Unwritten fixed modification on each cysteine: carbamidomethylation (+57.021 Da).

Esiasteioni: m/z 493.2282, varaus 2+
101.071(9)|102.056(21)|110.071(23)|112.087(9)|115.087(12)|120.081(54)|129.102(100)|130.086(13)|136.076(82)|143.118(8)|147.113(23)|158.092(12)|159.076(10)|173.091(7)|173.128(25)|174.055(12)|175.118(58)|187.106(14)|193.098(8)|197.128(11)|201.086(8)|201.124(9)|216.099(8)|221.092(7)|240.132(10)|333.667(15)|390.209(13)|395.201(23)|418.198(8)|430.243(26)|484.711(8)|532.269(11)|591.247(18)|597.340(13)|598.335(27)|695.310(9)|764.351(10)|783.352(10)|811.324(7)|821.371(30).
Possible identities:
- FGDRDGYR	80%
Fragment assignments:
101.071(9) [?]|102.056(21) [?]|110.071(23) [?]|112.087(9) [imm R-NH3]|115.087(12) [?]|120.081(54) [imm F]|129.102(100) [?]|130.086(13) [?]|136.076(82) [imm Y]|143.118(8) [?]|147.113(23) [?]|158.092(12) [y1-NH3]|159.076(10) [?]|173.091(7) [?]|173.128(25) [?]|174.055(12) [?]|175.118(58) [y1]|187.106(14) [?]|193.098(8) [?]|197.128(11) [?]|201.086(8) [?]|201.124(9) [?]|216.099(8) [?]|221.092(7) [?]|240.132(10) [?]|333.667(15) [y5 2+]|390.209(13) [?]|395.201(23) [y3]|418.198(8) [?]|430.243(26) [?]|484.711(8) [p-NH3 2+]|532.269(11) [?]|591.247(18) [b5]|597.340(13) [?]|598.335(27) [?]|695.310(9) [?]|764.351(10) [?]|783.352(10) [?]|811.324(7) [b7]|821.371(30) [?].

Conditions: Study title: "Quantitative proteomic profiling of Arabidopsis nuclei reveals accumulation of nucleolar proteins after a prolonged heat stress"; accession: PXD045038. Species of origin: Arabidopsis thaliana. Recorded for this sample: strain: Col-0; material: seedling nuclei; time: 15-day-old seedlings; medium: MS medium with 1% sucrose; extract: nuclear protein extract. Digest: trypsin. Measurements were performed with Q Exactive Plus as the instrument.